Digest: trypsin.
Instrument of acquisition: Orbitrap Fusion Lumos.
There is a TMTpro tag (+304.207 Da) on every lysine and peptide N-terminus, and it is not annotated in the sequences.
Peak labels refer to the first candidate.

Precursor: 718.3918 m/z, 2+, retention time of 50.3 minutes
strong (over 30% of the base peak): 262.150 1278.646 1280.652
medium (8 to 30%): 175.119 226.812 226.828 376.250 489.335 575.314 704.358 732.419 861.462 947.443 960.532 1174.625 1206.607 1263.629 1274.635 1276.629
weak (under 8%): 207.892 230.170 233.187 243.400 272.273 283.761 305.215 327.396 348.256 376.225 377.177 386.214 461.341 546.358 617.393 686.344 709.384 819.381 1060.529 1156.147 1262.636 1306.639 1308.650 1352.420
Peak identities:
ion	m/z
y1	175.119
y2	262.150
tag ion	305.215
a1	348.256
b1	376.250
y3	377.177
a2	461.341
b2	489.335
b3	546.358
y5	575.314
b4	617.393
y6-18	686.344
y6	704.358
precursor-18(2+)	709.384
b5	732.419
y7	819.381
b6	861.462
y9	947.443
b7	960.532
y10	1060.529
b9	1174.625
Interpretation: ALGADEVVN(deam)SR
ID confidence: 99%
Close rivals: none
Molecular formula: C54[13C]7H103N15[15N]2O22
Precursor mass error: +3.6 ppm